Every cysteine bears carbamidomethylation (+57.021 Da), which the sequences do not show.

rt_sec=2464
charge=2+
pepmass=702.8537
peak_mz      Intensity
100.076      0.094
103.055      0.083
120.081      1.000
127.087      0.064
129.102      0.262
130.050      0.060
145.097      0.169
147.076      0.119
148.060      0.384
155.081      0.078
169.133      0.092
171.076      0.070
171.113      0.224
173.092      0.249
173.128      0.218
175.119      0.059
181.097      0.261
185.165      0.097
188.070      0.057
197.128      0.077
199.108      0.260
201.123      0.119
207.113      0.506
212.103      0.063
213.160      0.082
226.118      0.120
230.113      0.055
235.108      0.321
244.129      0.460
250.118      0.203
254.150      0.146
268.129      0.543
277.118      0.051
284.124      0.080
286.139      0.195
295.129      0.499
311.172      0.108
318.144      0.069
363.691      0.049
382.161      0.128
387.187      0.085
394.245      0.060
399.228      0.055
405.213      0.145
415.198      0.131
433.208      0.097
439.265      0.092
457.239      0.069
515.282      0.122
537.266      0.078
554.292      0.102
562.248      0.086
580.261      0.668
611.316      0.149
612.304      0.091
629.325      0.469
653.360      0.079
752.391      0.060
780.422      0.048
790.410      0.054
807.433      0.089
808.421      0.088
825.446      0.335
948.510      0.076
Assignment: ATVDKNPVPTSFE
Reliability: very strong, 99%
Next best: nothing close
Modifications: none
Theoretical neutral mass: 1403.6933 Da
Error: -0.3 ppm
Intensity explained: 78%
Protein: Photosystem I P700 chlorophyll a apoprotein A1 (psaA, Q31LJ0)
Residues: 14-26
Species: Synechococcus elongatus
Observed mass: 1403.693 Da
Assignments: 120.081 immonium F; 580.261 y(5); 268.129 int(PTS-H2O); 207.113 int(SF-CO); 295.129 y(2); 629.325 b(6); 244.129 int(DK); 148.060 y(1); 825.446 b(8); 235.108 int(SF); 181.097 int(PT-H2O); 199.108 int(PT); 173.092 b(2); 171.113 int(PT-CO); 173.128 int(TV-CO); 286.139 int(PTS); 145.097 a(2); 611.316 b(6)-H2O; 254.150 b(3)-H2O; 382.161 y(3); 515.282 b(5); 201.123 int(TV); 311.172 int(NPV); 433.208 int(PTSF); 169.133 int(PV-CO); 439.265 int(KNPV); 612.304 b(6)-NH3; 807.433 b(8)-H2O; 808.421 b(8)-NH3; 562.248 y(5)-H2O; 387.187 b(4); 155.081 b(2)-H2O; 197.128 int(PV); 457.239 int(VDKN); 212.103 int(NP); 130.050 y(1)-H2O; 277.118 y(2)-H2O; 363.691 b(7)²⁺

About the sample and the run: The sample under study is from Synechococcus elongatus PCC 7942 = FACHB-805. For digestion, trypsin was used. Mass spectrometer: Q Exactive.